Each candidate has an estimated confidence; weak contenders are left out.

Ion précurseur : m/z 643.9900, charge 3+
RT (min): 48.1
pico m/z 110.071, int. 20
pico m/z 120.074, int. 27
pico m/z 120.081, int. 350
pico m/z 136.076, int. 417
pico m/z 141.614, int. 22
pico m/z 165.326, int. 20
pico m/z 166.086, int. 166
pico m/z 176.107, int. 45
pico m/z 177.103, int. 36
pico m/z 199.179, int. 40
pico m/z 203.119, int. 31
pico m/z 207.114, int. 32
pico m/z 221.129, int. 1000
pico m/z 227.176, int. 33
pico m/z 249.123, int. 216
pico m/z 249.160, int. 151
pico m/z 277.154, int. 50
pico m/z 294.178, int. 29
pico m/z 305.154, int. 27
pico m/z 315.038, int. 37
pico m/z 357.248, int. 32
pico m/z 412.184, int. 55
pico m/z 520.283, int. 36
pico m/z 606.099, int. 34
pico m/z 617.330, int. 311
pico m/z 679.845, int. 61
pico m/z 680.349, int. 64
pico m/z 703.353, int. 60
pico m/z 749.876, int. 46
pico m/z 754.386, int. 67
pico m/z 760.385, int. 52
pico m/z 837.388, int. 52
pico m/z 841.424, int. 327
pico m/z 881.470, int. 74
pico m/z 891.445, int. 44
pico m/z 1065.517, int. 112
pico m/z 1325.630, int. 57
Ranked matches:
* TFYIAEQVSHHPPVSAF: 0.99
Theoretical neutral mass: 1928.9421 Da; Precursor error: +3.1 ppm; Backbone bonds with an ion: 8 of 16; Observed mass: 1928.948 Da
Peak annotations: 166.086 y1; 520.283 y5; 617.330 y6; 754.386 y7; 891.445 y8; 703.353 y13++; 841.424 y15++; 249.123 b2; 412.184 b3; 221.129 a2; 249.160 int YI-CO; 277.154 int YI; 110.071 Imm-H; 120.081 Imm-F; 136.076 Imm-Y

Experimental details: Sample from Homo sapiens. Fragmented using HCD.